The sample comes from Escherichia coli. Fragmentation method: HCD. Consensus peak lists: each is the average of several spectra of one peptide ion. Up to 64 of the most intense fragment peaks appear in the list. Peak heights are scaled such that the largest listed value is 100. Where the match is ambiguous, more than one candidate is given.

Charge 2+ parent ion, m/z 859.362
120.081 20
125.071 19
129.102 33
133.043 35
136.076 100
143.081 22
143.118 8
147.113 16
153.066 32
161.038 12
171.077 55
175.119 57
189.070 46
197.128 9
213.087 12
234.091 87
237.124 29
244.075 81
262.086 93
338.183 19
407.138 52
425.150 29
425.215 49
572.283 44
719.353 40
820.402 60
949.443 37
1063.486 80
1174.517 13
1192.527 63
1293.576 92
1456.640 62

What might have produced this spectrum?
C[+57.0215]TYTENETFFSYR
Conf.: 99%

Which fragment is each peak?
136.076 Imm-Y, 262.086 b2, 1293.576 y10, 234.091 a2, 244.075 b2-H2O, 1063.486 y8, 1192.527 y9, 1456.640 y11, 820.402 y6, 175.119 y1, 407.138 b3-H2O, 425.215 y3, 572.283 y4, 719.353 y5, 949.443 y7, 133.043 a1, 425.150 b3, 120.081 Imm-F, 338.183 y2, 1174.517 y9-H2O

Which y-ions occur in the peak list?
y1, y2, y3, y4, y5, y6, y7, y8, y9, y10 and y11.

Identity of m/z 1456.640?
That's y11 at m/z 1456.640, in other words the last 11 residues (YTENETFFSYR), charge 1+.